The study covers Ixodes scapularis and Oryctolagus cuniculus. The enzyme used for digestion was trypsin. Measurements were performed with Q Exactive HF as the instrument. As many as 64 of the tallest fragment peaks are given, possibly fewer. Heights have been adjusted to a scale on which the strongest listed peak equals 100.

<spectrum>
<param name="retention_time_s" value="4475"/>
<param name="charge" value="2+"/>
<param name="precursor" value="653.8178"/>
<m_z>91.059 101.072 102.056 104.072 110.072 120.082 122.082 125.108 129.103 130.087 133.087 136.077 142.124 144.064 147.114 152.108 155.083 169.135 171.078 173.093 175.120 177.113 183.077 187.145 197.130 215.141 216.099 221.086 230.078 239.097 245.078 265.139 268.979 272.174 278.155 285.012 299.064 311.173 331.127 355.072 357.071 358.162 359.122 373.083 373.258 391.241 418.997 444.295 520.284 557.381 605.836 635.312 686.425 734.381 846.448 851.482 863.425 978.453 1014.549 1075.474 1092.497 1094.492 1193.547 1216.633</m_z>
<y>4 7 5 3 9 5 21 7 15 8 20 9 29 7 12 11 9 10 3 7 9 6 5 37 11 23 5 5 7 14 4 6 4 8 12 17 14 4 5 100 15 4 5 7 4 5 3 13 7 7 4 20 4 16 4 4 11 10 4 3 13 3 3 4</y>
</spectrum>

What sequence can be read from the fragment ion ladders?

Taking the precursor at m/z 653.8178 with its charge of 2+, we get a neutral mass of 1305.621 Da.

The y-ion series, read from the C-terminus, with a start of 19.018 (water plus a proton):
y1 147.114: +128.096 = K
y2 278.155: +131.041 = M
y3 391.241: +113.086 = L/I
y4 520.284: +129.043 = E
y5 635.312: +115.028 = D
y6 734.381: +99.069 = V
y7 863.425: +129.044 = E
y8 978.453: +115.028 = D
y9 1092.497: +114.044 = N
y10 1193.547: +101.050 = T
What is left from the last y ion to MH+: 113.08 = L/I

The peptide in the match is LTNDEVDEIMK, at 1305.612 Da by calculation. These steps cannot tell L from I.

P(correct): 99%
What each peak is:
ion	m/z
y1	147.11
y2	278.16
y3	391.24
y4	520.28
y5	635.31
y6	734.38
y7	863.43
y8	978.45
y9	1092.50
y10	1193.55
b2	215.14
y1-H2O	129.10
y1-NH3	130.09
y9-NH3	1075.47
b2-H2O	197.13
b3-H2O	311.17
a2	187.15
int. TND	331.13
int. DEI	358.16
int. NDE	359.12
immonium E	102.06